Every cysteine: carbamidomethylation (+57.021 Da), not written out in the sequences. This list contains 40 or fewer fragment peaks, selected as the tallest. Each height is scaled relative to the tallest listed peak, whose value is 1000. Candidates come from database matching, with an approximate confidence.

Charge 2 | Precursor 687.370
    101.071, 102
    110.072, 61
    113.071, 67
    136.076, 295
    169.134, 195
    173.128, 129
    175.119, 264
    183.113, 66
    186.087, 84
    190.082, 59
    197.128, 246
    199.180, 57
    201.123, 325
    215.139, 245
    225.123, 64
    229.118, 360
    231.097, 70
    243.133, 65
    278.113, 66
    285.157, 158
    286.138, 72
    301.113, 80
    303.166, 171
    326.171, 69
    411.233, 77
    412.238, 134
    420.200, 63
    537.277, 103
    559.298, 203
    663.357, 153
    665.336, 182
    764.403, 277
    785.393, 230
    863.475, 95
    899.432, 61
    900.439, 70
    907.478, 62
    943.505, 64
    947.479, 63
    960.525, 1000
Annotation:
y1 175.12
y4 537.28
y5 665.34
y6 764.40
y7 863.48
y8 960.53
b2 229.12
b3 286.14
y8-17 943.51
a2 201.12
int. PV-28 169.13
int. GQ 186.09
int. PV 197.13
int. DGQ 301.11
Q immonium 101.07
Top candidate: LDGQPVVQTFNR
Probability correct: 90%
Mods: none
Monoisotopic mass: 1372.7099 Da
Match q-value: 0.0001
Protein: Dolichyl-diphosphooligosaccharide--protein glycosyltransferase subunit WBP1 (NCU00669, Q7SHY4)
Position in protein: 266-277
Taxon: Neurospora crassa

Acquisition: Origin (species): Neurospora crassa. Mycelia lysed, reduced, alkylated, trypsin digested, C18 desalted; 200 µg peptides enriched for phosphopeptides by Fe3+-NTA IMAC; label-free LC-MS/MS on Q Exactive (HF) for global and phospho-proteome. Experimental condition: strain: FGSC 2489; genotype: wild type; medium: Vogel's salts, pre-grown on 2% sucrose; treatment: glucomannodextrins; dose: 2 mM; time: 2 minute. Proteolytic enzyme: trypsin.